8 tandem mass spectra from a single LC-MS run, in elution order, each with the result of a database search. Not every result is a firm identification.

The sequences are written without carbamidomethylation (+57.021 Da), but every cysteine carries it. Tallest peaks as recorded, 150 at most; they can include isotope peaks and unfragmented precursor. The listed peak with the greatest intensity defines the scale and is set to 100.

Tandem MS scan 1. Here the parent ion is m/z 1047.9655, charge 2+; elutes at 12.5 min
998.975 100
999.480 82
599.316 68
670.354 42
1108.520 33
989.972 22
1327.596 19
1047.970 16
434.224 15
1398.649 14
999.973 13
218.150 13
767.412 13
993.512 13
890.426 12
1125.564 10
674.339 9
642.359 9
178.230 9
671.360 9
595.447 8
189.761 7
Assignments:
218.15 y2 +AK
434.22 y4 +SE
599.32 b5
670.35 b6 +A
767.41 b7 +P
993.51 b9 +PE
1108.52 b10 +D
1327.60 y12-H3PO4
1398.65 y13-H3PO4
674.34 b12-H2O++
642.36 a6
998.98 p-H3PO4++
1047.97 p++
671.36 b6 M+1
999.48 p-H3PO4++ M+1
999.97 p-H3PO4++ M+2
Matches:
* VVREDAPPEDKES[Phospho]ESEAK, moderate
* VVREDAPPEDKESES[Phospho]EAK, very weak
The fragments leave the site open.

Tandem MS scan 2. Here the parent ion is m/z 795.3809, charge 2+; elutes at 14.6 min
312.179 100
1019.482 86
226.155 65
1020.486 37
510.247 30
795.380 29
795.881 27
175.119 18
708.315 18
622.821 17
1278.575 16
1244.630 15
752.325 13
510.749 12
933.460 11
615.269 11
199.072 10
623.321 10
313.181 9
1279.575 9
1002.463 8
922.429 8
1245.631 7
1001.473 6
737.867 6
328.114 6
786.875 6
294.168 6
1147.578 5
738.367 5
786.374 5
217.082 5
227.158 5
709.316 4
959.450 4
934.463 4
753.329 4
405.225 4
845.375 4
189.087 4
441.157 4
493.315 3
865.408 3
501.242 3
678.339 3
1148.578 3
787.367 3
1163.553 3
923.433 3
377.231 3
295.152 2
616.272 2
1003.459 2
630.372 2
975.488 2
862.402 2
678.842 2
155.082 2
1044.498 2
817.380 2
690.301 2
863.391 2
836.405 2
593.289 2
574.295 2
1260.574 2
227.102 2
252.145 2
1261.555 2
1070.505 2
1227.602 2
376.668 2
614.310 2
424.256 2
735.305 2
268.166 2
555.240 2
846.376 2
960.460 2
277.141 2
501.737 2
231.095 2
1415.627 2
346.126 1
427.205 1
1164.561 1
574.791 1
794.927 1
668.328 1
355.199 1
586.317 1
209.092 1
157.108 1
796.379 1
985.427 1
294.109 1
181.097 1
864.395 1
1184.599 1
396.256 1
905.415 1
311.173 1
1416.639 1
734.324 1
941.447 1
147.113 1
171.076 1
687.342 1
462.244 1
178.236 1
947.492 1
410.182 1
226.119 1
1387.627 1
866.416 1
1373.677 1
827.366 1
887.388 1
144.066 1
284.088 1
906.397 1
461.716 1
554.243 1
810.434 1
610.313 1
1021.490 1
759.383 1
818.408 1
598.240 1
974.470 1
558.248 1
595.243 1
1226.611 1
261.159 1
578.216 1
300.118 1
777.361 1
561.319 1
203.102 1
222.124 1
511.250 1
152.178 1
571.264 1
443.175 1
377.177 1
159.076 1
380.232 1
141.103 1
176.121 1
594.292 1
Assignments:
175.12 y1 +R
312.18 y2 +H
427.21 y3 +D
558.25 y4 +M
615.27 y5 +G
752.33 y6 +H
865.41 y7 +L
922.43 y8 +G
461.72 y8++
1019.48 y9 +P
510.25 y9++
1147.58 y10 +K
574.30 y10++
1244.63 y11 +P
622.82 y11++
1373.68 y12 +E
687.34 y12++
737.87 y13++ +T
217.08 b2 +DT
346.13 b3 +E
443.18 b4 +P
571.26 b5 +K
668.33 b6 +P
975.49 b9 +GLH
1163.55 b11 +GM
1278.58 b12 +D
1415.63 b13 +H
708.32 b13++
157.11 y1-H2O
294.17 y2-H2O
295.15 y2-NH3
410.18 y3-NH3
598.24 y5-NH3
734.32 y6-H2O
735.31 y6-NH3
905.42 y8-NH3
1001.47 y9-H2O
1002.46 y9-NH3
501.24 y9-H2O++
501.74 y9-NH3++
1226.61 y11-H2O
1227.60 y11-NH3
614.31 y11-NH3++
678.34 y12-H2O++
199.07 b2-H2O
328.11 b3-H2O
554.24 b5-NH3
1260.57 b12-H2O
1261.56 b12-NH3
189.09 a2
947.49 a9
786.37 p-H2O++
786.88 p-NH3++
795.38 p++
155.08 int. PG
203.10 int. TE-CO
209.09 int. EP-H2O
226.16 int. PK
227.10 int. EP
231.10 int. TE
268.17 int. PGL
355.20 int. EPK
380.23 int. PKPG
405.23 int. PGLH
441.16 int. HGMD
462.24 int. PGLHG
493.32 int. PKPGL
593.29 int. PGLHGM
630.37 int. PKPGLH
176.12 y1 M+1
227.16 int. PK M+1
313.18 y2 M+1
510.75 y9++ M+1
511.25 y9++ M+2
594.29 int. PGLHGM M+1
616.27 y5 M+1
623.32 y11++ M+1
678.84 y12-H2O++ M+1
738.37 y13++ M+1
753.33 y6 M+1
795.88 p++ M+1
796.38 p++ M+2
866.42 y7 M+1
923.43 y8 M+1
1003.46 y9-NH3 M+1
1020.49 y9 M+1
1021.49 y9 M+2
1148.58 y10 M+1
1164.56 b11 M+1
1245.63 y11 M+1
1279.58 b12 M+1
1416.64 b13 M+1
Matches:
* DTEPKPGLHGMDHR, very strong
Molecular formula: C66H104N22O22S | Monoisotopic mass: 1588.7416 Da | Mass error: +3.5 ppm | Residues whose order the peaks leave open: none

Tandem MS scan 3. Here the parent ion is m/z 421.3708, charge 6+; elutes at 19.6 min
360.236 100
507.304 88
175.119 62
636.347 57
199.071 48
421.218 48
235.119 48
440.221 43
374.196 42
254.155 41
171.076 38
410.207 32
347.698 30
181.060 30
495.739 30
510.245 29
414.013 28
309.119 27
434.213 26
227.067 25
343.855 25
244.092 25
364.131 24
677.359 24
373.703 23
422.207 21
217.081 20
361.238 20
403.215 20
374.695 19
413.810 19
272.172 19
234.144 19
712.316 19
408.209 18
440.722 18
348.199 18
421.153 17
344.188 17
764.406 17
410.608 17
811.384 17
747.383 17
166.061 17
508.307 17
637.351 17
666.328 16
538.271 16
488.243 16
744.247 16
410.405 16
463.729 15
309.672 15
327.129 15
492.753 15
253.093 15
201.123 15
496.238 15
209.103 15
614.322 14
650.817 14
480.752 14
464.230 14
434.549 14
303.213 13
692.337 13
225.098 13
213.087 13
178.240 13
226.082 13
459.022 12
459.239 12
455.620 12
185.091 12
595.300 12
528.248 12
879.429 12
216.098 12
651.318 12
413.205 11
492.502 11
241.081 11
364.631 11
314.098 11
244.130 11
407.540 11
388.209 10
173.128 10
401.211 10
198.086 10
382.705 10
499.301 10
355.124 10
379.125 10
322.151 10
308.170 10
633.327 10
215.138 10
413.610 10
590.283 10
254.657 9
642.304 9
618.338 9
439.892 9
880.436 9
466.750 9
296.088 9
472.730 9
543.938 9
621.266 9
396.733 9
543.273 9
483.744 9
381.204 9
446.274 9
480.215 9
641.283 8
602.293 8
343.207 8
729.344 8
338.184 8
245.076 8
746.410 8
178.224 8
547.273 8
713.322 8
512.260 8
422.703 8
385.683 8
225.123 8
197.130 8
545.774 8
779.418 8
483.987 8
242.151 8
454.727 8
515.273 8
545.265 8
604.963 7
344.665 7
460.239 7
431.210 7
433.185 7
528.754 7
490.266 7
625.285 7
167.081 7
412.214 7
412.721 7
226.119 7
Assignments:
175.12 y1 +R
303.21 y2 +K
360.24 y3 +G
507.30 y4 +F
254.16 y4++
636.35 y5 +E
764.41 y6 +Q
382.71 y6++
879.43 y7 +D
440.22 y7++
374.20 y9+++ +LQ
543.94 y13+++
217.08 b2 +ES
343.21 y3-NH3
618.34 y5-H2O
309.67 y5-H2O++
747.38 y6-NH3
373.70 y6-H2O++
431.21 y7-H2O++
495.74 y8-NH3++
199.07 b2-H2O
327.13 b3-H2O
322.15 int. PHS
338.18 int. HSI
254.66 y4++ M+1
361.24 y3 M+1
440.72 y7++ M+1
496.24 y8-NH3++ M+1
508.31 y4 M+1
637.35 y5 M+1
880.44 y7 M+1
Matches:
* ESQDPHSIHDKELQDQEFGKR, very strong
Molecular formula: C106H163N33O39 | Monoisotopic mass: 2522.1786 Da | Mass error: +1.0 ppm | Residues whose order the peaks leave open: E1-S2, Q3-I8, H9-E12, L13-Q14
Apparently also in the isolation window: KHQALQAEIAGHEPR, 4+, precursor 421.98. Ions: y2 272.17, y3 401.21, y4 538.27, y6 666.33, y7 779.42

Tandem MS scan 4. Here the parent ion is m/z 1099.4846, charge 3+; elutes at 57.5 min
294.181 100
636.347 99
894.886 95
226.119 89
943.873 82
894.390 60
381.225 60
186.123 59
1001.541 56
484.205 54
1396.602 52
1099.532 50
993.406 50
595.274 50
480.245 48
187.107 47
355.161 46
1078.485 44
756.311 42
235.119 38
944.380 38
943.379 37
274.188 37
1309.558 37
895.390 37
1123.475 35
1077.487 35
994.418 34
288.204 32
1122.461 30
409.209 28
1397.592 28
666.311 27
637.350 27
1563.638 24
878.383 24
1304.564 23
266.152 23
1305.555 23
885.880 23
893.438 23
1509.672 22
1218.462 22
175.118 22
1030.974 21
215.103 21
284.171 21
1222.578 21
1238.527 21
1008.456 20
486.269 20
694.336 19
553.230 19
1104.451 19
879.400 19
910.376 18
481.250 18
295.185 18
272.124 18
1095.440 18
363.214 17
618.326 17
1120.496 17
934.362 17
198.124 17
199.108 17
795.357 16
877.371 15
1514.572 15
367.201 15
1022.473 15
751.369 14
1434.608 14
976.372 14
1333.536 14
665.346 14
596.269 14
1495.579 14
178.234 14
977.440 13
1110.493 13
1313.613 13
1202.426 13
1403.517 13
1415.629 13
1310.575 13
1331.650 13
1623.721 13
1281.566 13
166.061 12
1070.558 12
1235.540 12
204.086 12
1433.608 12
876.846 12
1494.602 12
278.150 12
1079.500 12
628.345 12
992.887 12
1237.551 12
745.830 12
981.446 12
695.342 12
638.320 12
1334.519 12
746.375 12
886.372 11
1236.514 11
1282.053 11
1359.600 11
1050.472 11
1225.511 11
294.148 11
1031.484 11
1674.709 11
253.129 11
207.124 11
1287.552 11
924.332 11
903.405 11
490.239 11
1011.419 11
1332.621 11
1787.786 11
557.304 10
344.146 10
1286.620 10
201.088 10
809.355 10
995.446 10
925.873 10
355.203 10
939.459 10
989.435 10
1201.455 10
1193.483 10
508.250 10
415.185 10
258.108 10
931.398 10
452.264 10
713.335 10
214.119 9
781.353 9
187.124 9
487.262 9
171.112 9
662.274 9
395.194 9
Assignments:
175.12 y1 +R
288.20 y2 +L
618.33 y5 +NTD
746.38 y6 +Q
893.44 y7 +F
1008.46 y8 +D
1238.53 y10 +DD
1309.56 y11 +A
1396.60 y12 +S
1509.67 y13 +L
1623.72 y14 +N
1030.97 y19++
1333.54 b12
894.39 b17++
486.27 y4-H2O
1022.47 y19-NH3++
756.31 b7-H3PO4
1218.46 b11-H2O
1235.54 b12-H3PO4
1332.62 b13-H3PO4
1193.48 b23-H2O++
894.89 b17++ M+1
895.39 b17++ M+2
1031.48 y19++ M+1
Matches:
* CDGS[Phospho]PRTPPSTPPATANLSADDDFQNTDLR, weak
* CDGSPRT[Phospho]PPSTPPATANLSADDDFQNTDLR, very weak
The fragments leave the site open.

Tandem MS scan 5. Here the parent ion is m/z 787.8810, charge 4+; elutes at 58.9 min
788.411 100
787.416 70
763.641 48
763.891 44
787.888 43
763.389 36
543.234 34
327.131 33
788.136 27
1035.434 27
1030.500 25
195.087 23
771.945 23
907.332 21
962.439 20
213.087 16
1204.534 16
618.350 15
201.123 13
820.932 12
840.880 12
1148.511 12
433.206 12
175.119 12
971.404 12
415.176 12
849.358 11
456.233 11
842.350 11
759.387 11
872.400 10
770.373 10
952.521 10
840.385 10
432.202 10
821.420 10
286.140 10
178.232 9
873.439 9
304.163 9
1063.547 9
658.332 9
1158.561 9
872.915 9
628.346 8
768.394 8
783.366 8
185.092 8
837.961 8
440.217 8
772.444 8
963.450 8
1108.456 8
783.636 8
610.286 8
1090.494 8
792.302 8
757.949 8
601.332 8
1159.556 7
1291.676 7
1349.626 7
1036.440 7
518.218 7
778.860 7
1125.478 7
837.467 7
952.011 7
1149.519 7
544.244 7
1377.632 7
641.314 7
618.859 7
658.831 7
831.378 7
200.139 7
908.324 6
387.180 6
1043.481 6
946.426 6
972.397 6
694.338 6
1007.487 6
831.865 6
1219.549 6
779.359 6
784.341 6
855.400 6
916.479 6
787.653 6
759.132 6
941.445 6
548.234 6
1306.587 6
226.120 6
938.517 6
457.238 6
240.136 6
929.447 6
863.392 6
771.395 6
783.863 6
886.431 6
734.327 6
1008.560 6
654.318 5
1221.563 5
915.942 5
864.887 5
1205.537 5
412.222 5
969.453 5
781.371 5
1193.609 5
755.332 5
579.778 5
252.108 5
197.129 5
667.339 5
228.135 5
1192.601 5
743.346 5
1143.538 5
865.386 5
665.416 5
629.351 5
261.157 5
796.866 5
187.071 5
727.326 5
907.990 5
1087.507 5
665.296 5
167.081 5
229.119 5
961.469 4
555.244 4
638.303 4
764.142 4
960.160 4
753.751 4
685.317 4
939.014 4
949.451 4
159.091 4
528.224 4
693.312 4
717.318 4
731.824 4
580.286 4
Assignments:
175.12 y1 +R
304.16 y2 +E
433.21 y3 +E
548.23 y4 +D
792.30 y6 +ED
907.33 y7 +D
1035.43 y8 +K
518.22 y8++
1148.51 y9 +I
1219.55 y10 +A
610.29 y10++
1306.59 y11 +S
1377.63 y12 +A
941.45 y25+++
667.34 b12++
820.93 b15++ +PPI
618.35 b12-H3PO4++
658.33 b12-H2O++
771.95 b15-H3PO4++
837.47 b16-H3PO4++
952.01 b19-H3PO4++
1008.56 b20-H3PO4++
763.39 p-H3PO4++++
783.64 p-NH3++++
787.89 p++++
286.14 int. STP
658.83 b12-H2O++ M+1
763.64 p-H3PO4++++ M+1
763.89 p-H3PO4++++ M+2
764.14 p-H3PO4++++ M+3
772.44 b15-H3PO4++ M+1
788.14 p++++ M+1
837.96 b16-H3PO4++ M+1
952.52 b19-H3PO4++ M+1
1036.44 y8 M+1
1149.52 y9 M+1
Matches:
* RAVS[Phospho]EVVRPASTPPIMASAIKDEDDEER, moderate
* RAVSEVVRPAST[Phospho]PPIMASAIKDEDDEER, very weak
* RAVSEVVRPAS[Phospho]TPPIMASAIKDEDDEER, very weak
The fragments leave the site open.

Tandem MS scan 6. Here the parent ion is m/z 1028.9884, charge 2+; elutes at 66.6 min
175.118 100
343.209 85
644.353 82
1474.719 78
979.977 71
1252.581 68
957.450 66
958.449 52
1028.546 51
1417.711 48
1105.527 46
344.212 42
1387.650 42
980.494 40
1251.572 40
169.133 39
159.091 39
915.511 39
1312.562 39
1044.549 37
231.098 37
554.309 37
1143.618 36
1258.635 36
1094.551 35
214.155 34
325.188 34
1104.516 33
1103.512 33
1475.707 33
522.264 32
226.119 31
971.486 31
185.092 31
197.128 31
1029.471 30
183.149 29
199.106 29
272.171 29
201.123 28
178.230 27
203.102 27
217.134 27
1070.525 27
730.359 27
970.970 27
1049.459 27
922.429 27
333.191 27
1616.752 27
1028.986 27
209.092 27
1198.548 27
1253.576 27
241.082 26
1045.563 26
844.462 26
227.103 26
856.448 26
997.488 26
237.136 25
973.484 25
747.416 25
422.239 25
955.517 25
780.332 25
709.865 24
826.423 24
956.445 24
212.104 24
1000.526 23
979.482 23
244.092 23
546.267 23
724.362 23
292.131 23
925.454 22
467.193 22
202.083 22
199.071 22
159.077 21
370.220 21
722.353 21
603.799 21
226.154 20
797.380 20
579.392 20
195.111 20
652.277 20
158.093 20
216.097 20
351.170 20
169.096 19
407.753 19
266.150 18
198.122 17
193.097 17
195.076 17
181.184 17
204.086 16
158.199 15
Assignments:
175.12 y1 +R
644.35 y5
844.46 y7 +TV
915.51 y8 +A
1044.55 y9 +E
1143.62 y10 +V
1258.64 y11 +D
1474.72 y13 +SE
158.09 y1-NH3
198.12 b2-H3PO4
1028.99 p++
Matches:
* KS[Phospho]STVSEDVEATVPMLQR, weak
* KSS[Phospho]TVSEDVEATVPMLQR, very weak
* KSST[Phospho]VSEDVEATVPMLQR, very weak
The fragments leave the site open.

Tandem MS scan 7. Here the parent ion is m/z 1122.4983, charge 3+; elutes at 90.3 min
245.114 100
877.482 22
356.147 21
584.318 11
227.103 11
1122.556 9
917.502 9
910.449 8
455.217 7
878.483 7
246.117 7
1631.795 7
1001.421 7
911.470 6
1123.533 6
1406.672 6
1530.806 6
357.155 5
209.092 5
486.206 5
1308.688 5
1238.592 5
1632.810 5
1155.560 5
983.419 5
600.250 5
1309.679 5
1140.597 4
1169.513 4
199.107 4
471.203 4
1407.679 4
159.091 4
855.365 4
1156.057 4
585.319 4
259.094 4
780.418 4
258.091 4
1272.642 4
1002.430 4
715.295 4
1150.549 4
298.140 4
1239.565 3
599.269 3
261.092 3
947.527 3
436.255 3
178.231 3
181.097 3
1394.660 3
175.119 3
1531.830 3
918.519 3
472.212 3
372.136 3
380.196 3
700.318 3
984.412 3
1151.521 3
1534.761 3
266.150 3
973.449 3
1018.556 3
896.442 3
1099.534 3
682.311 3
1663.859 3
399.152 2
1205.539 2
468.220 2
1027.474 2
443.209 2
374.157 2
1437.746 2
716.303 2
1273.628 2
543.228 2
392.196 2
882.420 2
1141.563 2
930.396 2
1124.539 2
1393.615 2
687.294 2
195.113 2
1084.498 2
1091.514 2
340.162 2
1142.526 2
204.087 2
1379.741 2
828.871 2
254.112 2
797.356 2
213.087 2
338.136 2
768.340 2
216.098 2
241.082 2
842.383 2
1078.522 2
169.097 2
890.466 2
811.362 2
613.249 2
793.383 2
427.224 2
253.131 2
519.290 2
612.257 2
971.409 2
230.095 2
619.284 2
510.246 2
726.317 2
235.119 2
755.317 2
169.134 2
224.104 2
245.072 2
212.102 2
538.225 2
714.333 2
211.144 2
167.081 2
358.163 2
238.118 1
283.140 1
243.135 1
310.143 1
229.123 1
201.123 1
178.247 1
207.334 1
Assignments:
245.11 y2 +PE
374.16 y3 +E
1394.66 y12
212.10 b3 +GGP
372.14 b4 +C
471.20 b5 +V
600.25 b6 +E
687.29 b7 +S
930.40 b9 +WG
1001.42 b10 +A
1169.51 b12 +PA
227.10 y2-H2O
356.15 y3-H2O
715.30 y6-H2O
855.37 b8-H2O
983.42 b10-H2O
1151.52 b12-H2O
443.21 a5
266.15 int. PAP
358.16 int. EEV
436.26 int. PPLQ
455.22 int. PEEV
486.21 int. PCVE
159.09 imm. W
246.12 y2 M+1
716.30 y6-H2O M+1
1002.43 b10 M+1
Matches:
* GGPCVESWGAPAPGS[Phospho]PPRMPPLQPEEVMEPE, strong
Molecular formula: C143H218N37O49PS3 | Monoisotopic mass: 3364.4604 Da | Mass error: +3.8 ppm | Residues whose order the peaks leave open: G1-P3, W8-G9, P11-A12, P13-M19, P20-M28, P30-E31

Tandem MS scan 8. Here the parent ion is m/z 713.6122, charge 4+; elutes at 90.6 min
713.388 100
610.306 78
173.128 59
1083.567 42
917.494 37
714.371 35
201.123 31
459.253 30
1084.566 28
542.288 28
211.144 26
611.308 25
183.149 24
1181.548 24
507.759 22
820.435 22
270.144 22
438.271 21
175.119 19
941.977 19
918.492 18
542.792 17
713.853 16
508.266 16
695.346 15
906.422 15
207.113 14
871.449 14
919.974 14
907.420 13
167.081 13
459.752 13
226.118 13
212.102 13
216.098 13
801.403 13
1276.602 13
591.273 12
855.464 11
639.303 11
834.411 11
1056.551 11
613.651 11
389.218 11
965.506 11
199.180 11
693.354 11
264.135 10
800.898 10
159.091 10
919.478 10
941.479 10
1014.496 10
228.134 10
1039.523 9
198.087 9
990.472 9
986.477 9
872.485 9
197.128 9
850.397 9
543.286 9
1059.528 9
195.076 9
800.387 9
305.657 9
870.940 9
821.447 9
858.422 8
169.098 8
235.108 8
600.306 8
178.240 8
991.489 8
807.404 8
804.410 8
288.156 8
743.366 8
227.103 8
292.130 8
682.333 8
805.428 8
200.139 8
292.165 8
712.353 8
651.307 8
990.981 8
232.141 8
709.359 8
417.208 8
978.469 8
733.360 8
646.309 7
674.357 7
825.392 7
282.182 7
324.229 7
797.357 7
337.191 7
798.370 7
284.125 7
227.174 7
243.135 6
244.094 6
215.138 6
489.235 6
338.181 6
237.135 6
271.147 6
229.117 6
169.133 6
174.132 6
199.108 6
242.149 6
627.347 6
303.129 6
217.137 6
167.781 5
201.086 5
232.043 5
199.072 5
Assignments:
175.12 y1 +R
232.14 y2 +G
610.31 y6
305.66 y6++
820.44 y8 +PL
917.49 y9 +P
459.25 y9++
1181.55 y11 +PS[Phospho]
591.27 y11++
906.42 y17++
990.47 y19++ +PA
201.12 b2 +SL
288.16 b3 +S
872.49 b8
1083.57 y11-H3PO4
542.29 y11-H3PO4++
646.31 y12-H2O++
693.35 y14-H3PO4++
797.36 y15-H2O++
800.90 y16-H3PO4++
941.48 y19-H3PO4++
270.14 b3-H2O
417.21 b4-H2O
627.35 b6-H2O
855.46 b8-NH3
173.13 a2
709.36 p-NH3++++
169.10 int. PA
183.15 int. PI-CO
198.09 int. SQ-H2O
199.18 int. IL-CO
200.14 int. LN-CO
207.11 int. SF-CO
211.14 int. PI
212.10 int. NP
216.10 int. SQ
226.12 int. QP
227.17 int. IL
228.13 int. LN
235.11 int. SF
282.18 int. PAL
303.13 int. SQS
324.23 int. PIL
438.27 int. PILN
174.13 a2 M+1
271.15 b3-H2O M+1
459.75 y9++ M+1
542.79 y11-H3PO4++ M+1
611.31 y6 M+1
801.40 y16-H3PO4++ M+1
918.49 y9 M+1
941.98 y19-H3PO4++ M+1
990.98 y19++ M+1
991.49 y19++ M+2
1084.57 y11-H3PO4 M+1
Matches:
* SLSFPILNPALSQSSQPS[Phospho]PPLPGSHGR, strong
Molecular formula: C123H196N35O41P | Monoisotopic mass: 2850.4066 Da | Mass error: +4.6 ppm | Residues whose order the peaks leave open: S1-L2, F4-N8, P9-A10, L11-Q16, P17-S18, P20-L21, P22-H25

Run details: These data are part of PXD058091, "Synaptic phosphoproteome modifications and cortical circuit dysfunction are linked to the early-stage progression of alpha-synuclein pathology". Origin (species): Mus musculus. Experimental condition: strain: C57; material: sensorimotor cortex homogenate; treatment: alpha-synuclein preformed fibrils; time: 3 months post-injection; extract: phosphopeptide enrichment (PolyMAC). The digestion used trypsin. Fragmentation: HCD; instrument: Orbitrap Fusion Lumos.